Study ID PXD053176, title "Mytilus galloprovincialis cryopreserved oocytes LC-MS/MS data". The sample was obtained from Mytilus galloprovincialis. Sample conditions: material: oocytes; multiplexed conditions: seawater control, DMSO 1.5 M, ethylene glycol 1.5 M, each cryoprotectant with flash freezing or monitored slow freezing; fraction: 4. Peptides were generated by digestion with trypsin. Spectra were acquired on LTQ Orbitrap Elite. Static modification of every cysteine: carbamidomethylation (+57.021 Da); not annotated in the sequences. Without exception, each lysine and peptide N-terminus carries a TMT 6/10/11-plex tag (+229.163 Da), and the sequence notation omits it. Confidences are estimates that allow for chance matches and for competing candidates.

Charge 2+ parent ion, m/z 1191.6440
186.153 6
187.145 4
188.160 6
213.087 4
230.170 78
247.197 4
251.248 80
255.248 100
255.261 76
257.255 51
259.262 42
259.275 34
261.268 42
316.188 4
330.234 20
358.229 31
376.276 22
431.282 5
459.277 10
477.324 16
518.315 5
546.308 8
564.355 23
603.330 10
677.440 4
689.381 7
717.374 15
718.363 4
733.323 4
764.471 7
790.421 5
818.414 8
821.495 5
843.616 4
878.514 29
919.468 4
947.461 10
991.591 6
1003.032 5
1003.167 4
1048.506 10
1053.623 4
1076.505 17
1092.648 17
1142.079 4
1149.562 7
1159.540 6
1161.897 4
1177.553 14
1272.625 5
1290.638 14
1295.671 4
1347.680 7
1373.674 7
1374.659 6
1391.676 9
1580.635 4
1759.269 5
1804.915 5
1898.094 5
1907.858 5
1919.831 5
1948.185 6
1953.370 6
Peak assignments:
tag ion: 230.170
internal TIT: 316.188
a1: 330.234
b1: 358.229
y1: 376.276
a2: 431.282
b2: 459.277
y2: 477.324
a3: 518.315
b3: 546.308
y3: 564.355
b4: 603.330
y4: 677.440
a5: 689.381
b5: 717.374
y5: 764.471
a6: 790.421
b6: 818.414
y6: 821.495
y7: 878.514
a7: 919.468
b7: 947.461
y8: 991.591
a8: 1048.506
b8: 1076.505
y9: 1092.648
a9: 1149.562
b9-H2O: 1159.540
b9: 1177.553
b10-H2O: 1272.625
b10: 1290.638
b11-H2O: 1373.674
b11-NH3: 1374.659
b11: 1391.676
Possible peptides:
- QTSGNTEETITIGGSLSTK, confident, 99%
PTMs: only the fixed ones | Chemical formula: C94[13C]8H174N24[15N]2O38 | Monoisotopic mass: 2381.2691 Da | Mass error: +1.8 ppm | Bond coverage: 18 of 18 | Source protein: Hemicentin (MGAL_10B047027, A0A8B6FU41) | Organism: Mytilus galloprovincialis